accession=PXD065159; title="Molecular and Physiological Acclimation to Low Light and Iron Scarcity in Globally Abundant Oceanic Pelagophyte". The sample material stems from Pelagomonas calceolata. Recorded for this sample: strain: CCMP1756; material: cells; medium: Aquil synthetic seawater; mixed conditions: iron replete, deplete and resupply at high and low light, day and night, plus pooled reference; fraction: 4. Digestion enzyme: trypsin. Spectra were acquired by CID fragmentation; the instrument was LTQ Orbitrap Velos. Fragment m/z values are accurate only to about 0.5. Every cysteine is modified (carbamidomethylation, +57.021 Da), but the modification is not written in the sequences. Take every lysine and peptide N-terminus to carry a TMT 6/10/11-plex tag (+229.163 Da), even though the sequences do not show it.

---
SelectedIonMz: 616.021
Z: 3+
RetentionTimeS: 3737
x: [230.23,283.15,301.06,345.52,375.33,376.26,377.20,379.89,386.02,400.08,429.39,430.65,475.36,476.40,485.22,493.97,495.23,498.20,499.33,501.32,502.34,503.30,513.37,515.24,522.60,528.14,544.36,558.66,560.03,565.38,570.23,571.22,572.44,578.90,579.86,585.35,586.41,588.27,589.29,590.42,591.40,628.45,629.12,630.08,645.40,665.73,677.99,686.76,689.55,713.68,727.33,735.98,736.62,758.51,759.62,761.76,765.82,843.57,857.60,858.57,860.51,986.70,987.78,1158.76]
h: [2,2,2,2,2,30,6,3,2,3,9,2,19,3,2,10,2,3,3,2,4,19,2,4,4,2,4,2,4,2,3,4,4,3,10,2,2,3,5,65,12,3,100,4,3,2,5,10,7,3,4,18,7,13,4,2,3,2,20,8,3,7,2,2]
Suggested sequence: WQTLVEGNVDVK, secure, 99%
Elemental formula: C78[13C]8H138N18[15N]2O24; Monoisotopic mass: 1845.0402 Da; Explained intensity: 72%; Bond coverage: 9 of 11; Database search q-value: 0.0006; Order not shown by the fragments: W1-Q2, G7-N8
Peak labels:
629.12	b9^2
590.42	y3
376.26	y1
857.60	b5
475.36	y2
735.98	b11^2
758.51	b4
591.40	y3+i
686.76	b10^2
493.97	b6^2
429.39	b5^2
858.57	b5+i
986.70	b6
689.55	y4
377.20	y1+i
572.44	y3-18
759.62	b4+i
544.36	b2
476.40	y2+i
645.40	b3
860.51	y6
843.57	y6-17
513.37	b7-18^2
987.78	b6+i